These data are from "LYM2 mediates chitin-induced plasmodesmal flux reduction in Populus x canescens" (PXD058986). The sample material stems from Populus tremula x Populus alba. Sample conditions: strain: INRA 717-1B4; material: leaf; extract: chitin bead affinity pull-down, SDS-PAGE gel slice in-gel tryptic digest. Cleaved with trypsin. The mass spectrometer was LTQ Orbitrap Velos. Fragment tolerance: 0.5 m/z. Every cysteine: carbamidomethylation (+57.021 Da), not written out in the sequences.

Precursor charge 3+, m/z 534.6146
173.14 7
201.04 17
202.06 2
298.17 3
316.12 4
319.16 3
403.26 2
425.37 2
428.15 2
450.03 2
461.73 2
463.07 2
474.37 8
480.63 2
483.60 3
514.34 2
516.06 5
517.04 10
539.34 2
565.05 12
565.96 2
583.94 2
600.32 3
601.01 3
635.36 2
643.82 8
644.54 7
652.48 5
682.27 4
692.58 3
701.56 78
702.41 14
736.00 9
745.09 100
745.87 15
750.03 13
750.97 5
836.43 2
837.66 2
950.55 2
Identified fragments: y4 = 539.34, y5 = 652.48, y7 = 836.43, y8++ = 483.60, y9++ = 565.05, y10++ = 600.32, y11++ = 643.82, y12++ = 701.56, y13++ = 745.09, b2 = 201.04, b3 = 316.12, b9 = 950.55, y13-H2O++ = 736.00, b3-H2O = 298.17, a2 = 173.14, b5 or y8-H2O++ = 474.37
Matches: {"ISDSAYEIALNHIR": "almost certain, 99%"}
Molecular formula: C70H112N20O23
Calculated mass: 1600.8209 Da
Matched intensity: 71%
Cleavages seen: 9 of 13
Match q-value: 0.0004
Source protein: AAA+ ATPase domain-containing protein (D5086_0000303360, A0A4U5MNK9)
Measured neutral mass: 1600.822 Da
Order not shown by the fragments: I8-A9, N11-R14